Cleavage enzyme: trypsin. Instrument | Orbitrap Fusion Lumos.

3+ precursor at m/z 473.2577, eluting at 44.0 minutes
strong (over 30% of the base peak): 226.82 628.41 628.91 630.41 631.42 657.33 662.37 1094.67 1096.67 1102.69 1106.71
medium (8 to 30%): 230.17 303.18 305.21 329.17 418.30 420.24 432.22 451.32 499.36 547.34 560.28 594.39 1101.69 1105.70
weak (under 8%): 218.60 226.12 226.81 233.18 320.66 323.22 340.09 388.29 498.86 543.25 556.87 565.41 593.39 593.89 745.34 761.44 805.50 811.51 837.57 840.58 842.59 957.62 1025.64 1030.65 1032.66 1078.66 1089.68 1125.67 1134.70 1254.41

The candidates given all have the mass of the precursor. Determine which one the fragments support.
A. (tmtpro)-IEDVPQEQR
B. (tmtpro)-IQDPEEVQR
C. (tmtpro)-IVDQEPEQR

Option A, (tmtpro)-IEDVPQEQR.

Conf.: high, 99%
Peak assignments:
- 662.37: b3
- 657.33: y5
- 329.17: y5 2+
- 560.28: y4
- 432.22: y3
- 547.34: b2
- 303.18: y2
- 418.30: b1
- 305.21: whole tag
- 543.25: y4-NH3
- 320.66: y5-NH3 2+
- 761.44: b4